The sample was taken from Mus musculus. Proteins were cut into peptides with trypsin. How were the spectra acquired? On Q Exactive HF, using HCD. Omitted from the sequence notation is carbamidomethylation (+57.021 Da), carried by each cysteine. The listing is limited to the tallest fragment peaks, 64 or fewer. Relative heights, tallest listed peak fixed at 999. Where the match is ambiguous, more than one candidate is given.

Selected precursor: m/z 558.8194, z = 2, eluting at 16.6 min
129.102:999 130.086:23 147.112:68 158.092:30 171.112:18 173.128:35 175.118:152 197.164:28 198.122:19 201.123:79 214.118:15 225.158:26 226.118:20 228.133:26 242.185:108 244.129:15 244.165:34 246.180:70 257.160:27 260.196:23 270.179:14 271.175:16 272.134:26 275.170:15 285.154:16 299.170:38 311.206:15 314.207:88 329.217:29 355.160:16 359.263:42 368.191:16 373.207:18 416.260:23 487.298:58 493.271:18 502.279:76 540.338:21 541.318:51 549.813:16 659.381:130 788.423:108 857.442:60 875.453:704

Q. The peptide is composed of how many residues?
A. 11 residues.

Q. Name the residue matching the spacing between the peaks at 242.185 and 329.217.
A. The observed gap, 87.032, agrees with the residue mass of serine (S), 87.032.

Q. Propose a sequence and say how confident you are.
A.
* LKSETAAAAVR (0.99)

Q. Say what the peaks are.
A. y1-NH3 = 158.092; internal-AV = 171.112; y1 = 175.118; internal-AAA = 214.118; b2-NH3 = 225.158; internal-TAA-H2O = 226.118; b2 = 242.185; internal-TAA = 244.129; y2-NH3 = 257.160; internal-AAAA = 285.154; b3-H2O = 311.206; b3 = 329.217; y4 = 416.260; y5 = 487.298; y10-H2O 2+ = 493.271; y10 2+ = 502.279; prec-H2O 2+ = 549.813; y7 = 659.381; y8 = 788.423; y9-H2O = 857.442; y9 = 875.453

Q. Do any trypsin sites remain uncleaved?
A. No cut occurred after K2, so the count is 1.